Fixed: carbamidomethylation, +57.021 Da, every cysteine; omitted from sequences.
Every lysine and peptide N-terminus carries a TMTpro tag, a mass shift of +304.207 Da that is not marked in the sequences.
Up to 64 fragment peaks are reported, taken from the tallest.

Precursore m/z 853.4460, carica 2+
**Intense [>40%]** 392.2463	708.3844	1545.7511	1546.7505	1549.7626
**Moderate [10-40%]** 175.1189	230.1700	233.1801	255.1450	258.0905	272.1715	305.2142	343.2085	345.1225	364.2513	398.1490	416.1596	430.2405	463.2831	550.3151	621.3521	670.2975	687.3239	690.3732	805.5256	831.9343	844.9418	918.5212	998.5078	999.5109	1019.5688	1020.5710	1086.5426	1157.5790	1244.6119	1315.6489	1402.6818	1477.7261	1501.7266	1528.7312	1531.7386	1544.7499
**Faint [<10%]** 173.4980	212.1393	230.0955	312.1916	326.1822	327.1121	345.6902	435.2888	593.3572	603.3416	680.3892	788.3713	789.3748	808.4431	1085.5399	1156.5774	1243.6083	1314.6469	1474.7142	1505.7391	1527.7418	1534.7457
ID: SASASPLTPCSAPR - confident
PTMs: only the fixed ones
Chemical formula: C65[13C]7H121N19[15N]2O24S
Monoisotopic mass: 1704.8790 Da
Taxon: Rattus norvegicus
Precursor neutral mass: 1704.877 Da
Order not fixed by the main ion series: P6-L7, P9-C10
Ion assignments:
  175.1189 y1
  272.1715 y2
  343.2085 y3
  430.2405 y4
  687.3239 y6
  788.3713 y7
  998.5078 y9
  1085.5399 y10
  1156.5774 y11
  1243.6083 y12
  1314.6469 y13
  392.2463 b1
  463.2831 b2
  550.3151 b3
  621.3521 b4
  708.3844 b5
  918.5212 b7
  1019.5688 b8
  255.1450 y2-NH3
  326.1822 y3-NH3
  670.2975 y6-NH3
  603.3416 b4-H2O
  690.3732 b5-H2O
  364.2513 a1
  435.2888 a2
  593.3572 a4
  680.3892 a5
  312.1916 internal-PLT
  327.1121 internal-PCS-H2O
  345.1225 internal-PCS
  416.1596 internal-PCSA
  305.2142 cleaved tag

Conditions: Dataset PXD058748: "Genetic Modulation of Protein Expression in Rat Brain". The biological source of the sample is Rattus norvegicus. Recorded for this sample: material: whole brain. enzyme=trypsin. Acquisition: HCD on Orbitrap Fusion.